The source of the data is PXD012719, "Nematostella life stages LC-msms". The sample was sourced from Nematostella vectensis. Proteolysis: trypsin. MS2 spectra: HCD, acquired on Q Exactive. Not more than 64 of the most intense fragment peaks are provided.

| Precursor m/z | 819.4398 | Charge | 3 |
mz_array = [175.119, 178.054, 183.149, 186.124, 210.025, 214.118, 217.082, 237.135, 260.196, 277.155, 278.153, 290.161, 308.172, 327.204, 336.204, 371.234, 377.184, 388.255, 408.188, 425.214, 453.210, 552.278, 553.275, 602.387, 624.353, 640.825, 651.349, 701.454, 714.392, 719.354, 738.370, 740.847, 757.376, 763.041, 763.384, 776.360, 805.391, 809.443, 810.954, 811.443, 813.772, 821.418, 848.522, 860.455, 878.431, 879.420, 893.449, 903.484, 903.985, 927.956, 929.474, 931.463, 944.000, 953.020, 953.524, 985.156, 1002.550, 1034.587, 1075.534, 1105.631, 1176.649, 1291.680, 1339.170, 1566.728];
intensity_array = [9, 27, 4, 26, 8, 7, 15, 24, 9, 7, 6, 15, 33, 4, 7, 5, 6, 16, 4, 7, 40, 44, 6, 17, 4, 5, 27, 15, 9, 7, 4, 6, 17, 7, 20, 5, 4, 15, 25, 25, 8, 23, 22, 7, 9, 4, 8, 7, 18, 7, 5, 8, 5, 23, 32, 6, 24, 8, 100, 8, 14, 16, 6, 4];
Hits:
1. SEVHVVSTPTKDAAE[Carbamidomethyl]FVTIQLK, probability 90%
Theoretical neutral mass: 2455.2959 Da
Precursor error: +0.7 ppm
Share of listed intensity explained: 51%
Protein: Vitellogenin (NEMVEDRAFT_v1g205229, A7S177)
Taxon: Nematostella vectensis
Ion assignments: 552.278 is b5 | 453.210 is b4 | 953.524 is y17^2 isotope | 651.349 is b6 | 237.135 is int. VH | 1002.550 is y18^2 | 953.020 is y17^2 | 821.418 is b8-H2O | 848.522 is y7 | 602.387 is y5 | 1291.680 is y11 | 388.255 is y3 | 217.082 is b2 | 809.443 is y14^2 | 701.454 is y6 | 1176.649 is y10 | 260.196 is y2 | 878.431 is b16^2 | 714.392 is y19^3 | 1105.631 is y9 | 1034.587 is y8 | 813.772 is precursor-NH3^3 | 336.204 is int. VHV | 927.956 is b17^2 | 903.484 is y16^2 | 425.214 is a4 | 640.825 is b12^2 | 371.234 is y3-NH3 | 944.000 is y17-H2O^2 | 327.204 is int. PTK | 738.370 is b7